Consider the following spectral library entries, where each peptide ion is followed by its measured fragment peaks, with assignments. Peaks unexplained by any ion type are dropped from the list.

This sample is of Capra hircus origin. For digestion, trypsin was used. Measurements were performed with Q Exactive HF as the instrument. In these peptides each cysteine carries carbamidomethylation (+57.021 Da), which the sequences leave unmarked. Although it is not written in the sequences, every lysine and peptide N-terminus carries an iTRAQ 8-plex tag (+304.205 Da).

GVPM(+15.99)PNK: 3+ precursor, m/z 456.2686
1. 184.107;3 PN-CO internal
2. 212.103;3 PN internal
3. 217.101;4 PM(+15.99)-CO internal
4. 245.096;21 PM(+15.99) internal
5. 331.710;4 y3 2+
6. 362.230;91 b1
7. 433.304;41 a2
8. 434.934;4 p-CH4SO 3+
9. 451.316;19 y1
10. 461.299;100 b2
11. 548.334;5 y2-NH3
12. 558.356;2 b3
13. 565.359;12 y2
14. 641.392;2 b4-CH4SO
15. 645.380;2 y3-NH3
16. 662.410;23 y3
Estimated confidence: high

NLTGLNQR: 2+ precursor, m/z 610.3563
1. 101.072;12 imm Q
2. 112.087;20 imm R-NH3
3. 158.093;27 y1-NH3
4. 175.119;98 y1
5. 243.110;19 NQ internal
6. 286.153;19 y2-NH3
7. 303.176;16 y2
8. 305.211;10 intact tag
9. 386.200;13 TGLN internal
10. 391.257;11 a1
11. 400.197;42 y3-NH3
12. 417.219;13 y3
13. 419.253;100 b1
14. 504.342;20 a2
15. 530.303;17 y4
16. 532.338;27 b2
17. 570.297;11 y5-NH3
18. 587.324;42 y5
19. 601.839;20 p-NH3 2+
20. 615.380;14 b3-H2O
21. 633.383;19 b3
22. 671.351;12 y6-NH3
23. 672.390;13 b4-H2O
24. 688.377;68 y6
25. 690.409;43 b4
26. 801.455;59 y7
27. 803.498;13 b5
28. 917.534;10 b6
Estimated confidence: high

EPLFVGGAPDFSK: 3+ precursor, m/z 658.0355
1. 102.055;3 imm E
2. 129.102;3 VG-CO internal
3. 157.097;11 VG internal
4. 183.150;5 PL-CO internal
5. 185.092;20 PD-CO internal
6. 211.144;6 PL internal
7. 213.087;48 PD internal
8. 214.119;11 VGG internal
9. 219.150;7 FV-CO internal
10. 235.108;4 FS internal
11. 247.144;3 FV internal
12. 305.209;8 intact tag
13. 360.156;6 PDF internal
14. 406.257;7 a1
15. 434.251;100 b1
16. 449.250;14 y5 2+
17. 451.314;29 y1
18. 531.304;14 b2
19. 538.346;31 y2
20. 616.393;12 a3
21. 626.376;4 b3-H2O
22. 644.388;78 b3
23. 685.416;31 y3
24. 763.460;12 a4
25. 773.447;4 b4-H2O
26. 791.457;66 b4
27. 800.442;23 y4
28. 890.525;5 b5
29. 897.498;25 y5
30. 1004.567;12 b7
31. 1082.561;4 y8
Estimated confidence: high

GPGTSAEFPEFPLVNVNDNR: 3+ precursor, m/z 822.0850
1. 102.055;25 imm E
2. 175.120;23 y1
3. 183.150;41 PL-CO internal
4. 199.108;47 PE-CO internal
5. 211.144;44 PL internal
6. 227.103;100 PE internal
7. 245.127;12 FP internal
8. 272.135;16 y2-NH3
9. 289.161;64 y2
10. 310.212;12 PLV internal
11. 362.230;46 b1
12. 374.172;14 EFP internal
13. 518.232;12 y4
14. 617.346;14 b4
15. 686.376;18 b5-H2O
16. 704.375;17 b5
17. 731.342;40 y6
18. 757.419;13 b6-H2O
19. 775.420;25 b6
20. 830.412;37 y7
21. 904.462;98 b7
22. 943.488;21 y8
23. 1023.529;23 y9-NH3
24. 1040.549;89 y9
25. 1051.531;35 b8
26. 1187.633;14 y10
27. 1413.697;13 y12
Estimated confidence: high

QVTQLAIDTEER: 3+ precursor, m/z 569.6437
1. 101.071;31 imm Q
2. 102.055;11 imm E
3. 158.093;15 y1-NH3
4. 175.119;45 y1
5. 304.162;27 y2
6. 405.274;9 a1
7. 433.268;100 b1
8. 516.243;7 y4-H2O
9. 532.337;37 b2
10. 534.252;39 y4
11. 615.377;29 b3-H2O
12. 633.389;13 b3
13. 649.276;35 y5
14. 743.427;8 b4-H2O
15. 761.439;27 b4
16. 762.349;26 y6
17. 833.401;37 y7
18. 946.483;16 y8
Estimated confidence: high

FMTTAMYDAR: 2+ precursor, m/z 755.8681
1. 104.053;7 imm M
2. 112.087;4 imm R-NH3
3. 136.076;8 imm Y
4. 157.110;2 y1-H2O
5. 158.093;11 y1-NH3
6. 175.119;28 y1
7. 203.085;2 AM internal
8. 229.129;10 y2-NH3
9. 246.156;100 y2
10. 344.157;4 y3-NH3
11. 361.182;2 y3
12. 405.181;3 y7-H2O 2+
13. 424.283;11 a1
14. 452.275;23 b1
15. 507.222;3 y4-NH3
16. 524.249;3 y4
17. 555.323;3 a2
18. 583.314;6 b2
19. 638.263;3 y5-NH3
20. 655.287;5 y5
21. 684.359;3 b3
22. 726.327;6 y6
23. 767.398;3 b4-H2O
24. 785.412;3 b4
25. 827.374;8 y7
26. 838.444;2 b5-H2O
27. 856.446;7 b5
28. 928.433;8 y8
29. 987.491;4 b6
30. 1059.461;15 y9
Estimated confidence: high